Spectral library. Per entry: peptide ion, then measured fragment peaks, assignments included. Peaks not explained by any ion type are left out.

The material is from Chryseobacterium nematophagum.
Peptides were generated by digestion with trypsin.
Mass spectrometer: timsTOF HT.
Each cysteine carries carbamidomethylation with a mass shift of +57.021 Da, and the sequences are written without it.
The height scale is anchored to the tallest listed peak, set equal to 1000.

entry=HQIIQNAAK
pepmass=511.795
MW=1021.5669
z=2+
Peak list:
249.10 106 = b2-NH3, 266.12 265 = b2, 289.19 85 = y3, 314.14 83 = QNA internal
355.23 81 = QII internal, 356.19 43 = IQN internal, 361.20 241 = b3-H2O, 379.21 472 = b3
385.18 35 = QNAA internal, 403.23 214 = y4, 427.23 76 = IQNA internal, 464.30 61 = a4
469.27 35 = IIQN internal, 483.29 50 = QIIQ internal, 492.29 587 = b4, 502.79 38 = parent-H2O^2
503.28 47 = parent-NH3^2, 514.26 185 = y5-NH3, 531.29 261 = y5, 620.35 620 = b5
627.35 44 = y6-NH3, 644.37 573 = y6, 717.37 105 = b6-NH3, 734.39 771 = b6
740.43 73 = y7-NH3, 757.46 1000 = y7, 777.44 105 = a7, 805.43 344 = b7
848.48 37 = a8, 859.45 46 = b8-NH3, 876.47 147 = b8, 885.52 659 = y8
1022.58 859 = parent
Probability: 99%